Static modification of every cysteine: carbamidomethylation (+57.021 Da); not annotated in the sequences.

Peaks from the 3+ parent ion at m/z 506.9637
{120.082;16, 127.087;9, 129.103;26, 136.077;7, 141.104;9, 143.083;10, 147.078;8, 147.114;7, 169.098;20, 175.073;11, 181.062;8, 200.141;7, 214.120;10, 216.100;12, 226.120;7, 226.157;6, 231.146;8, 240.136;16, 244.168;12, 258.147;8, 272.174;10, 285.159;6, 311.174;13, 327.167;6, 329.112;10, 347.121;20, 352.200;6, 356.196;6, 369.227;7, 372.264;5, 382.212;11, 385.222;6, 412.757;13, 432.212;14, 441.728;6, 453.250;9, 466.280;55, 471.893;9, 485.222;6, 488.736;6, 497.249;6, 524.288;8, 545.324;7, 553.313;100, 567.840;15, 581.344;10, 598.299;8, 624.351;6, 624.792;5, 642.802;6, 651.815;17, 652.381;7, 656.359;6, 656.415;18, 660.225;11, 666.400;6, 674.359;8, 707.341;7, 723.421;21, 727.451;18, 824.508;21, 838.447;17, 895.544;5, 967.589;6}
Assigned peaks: [(147.114, "y1"), (244.168, "y2"), (372.264, "y3"), (656.415, "y7"), (727.451, "y8"), (824.508, "y9"), (412.757, "y9++"), (895.544, "y10"), (567.840, "y13++"), (143.083, "b2"), (214.120, "b3"), (385.222, "b4"), (553.313, "b6"), (624.351, "b7"), (129.103, "y1-H2O"), (226.157, "y2-H2O"), (226.120, "internal-PAG"), (240.136, "internal-PAA"), (285.159, "internal-AGGV"), (311.174, "internal-PAAA"), (382.212, "internal-PAGGV"), (453.250, "internal-PAGGVA")]
Possible peptides:
1. AAAK(carb)PAAAPAGGVAKPK	weak, 55%
2. (carb)-AAAKPAAAPAGGVAKPK	very weak, 35%
The peaks do not settle the modification site.
From protein: Large ribosomal subunit protein eL6 (LOC113503104, A0A7E5WJ27); Organism: Trichoplusia ni; Measured neutral mass: 1517.869 Da

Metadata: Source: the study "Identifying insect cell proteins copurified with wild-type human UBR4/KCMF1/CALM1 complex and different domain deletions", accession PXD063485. Source organism: Trichoplusia ni. The sample: strain: High Five cells; material: purified recombinant human UBR4/KCMF1/CALM1 complex with copurified insect proteins; extract: HisTrap affinity and size-exclusion purification. enzyme=trypsin. Setup: Orbitrap Exploris 480, HCD.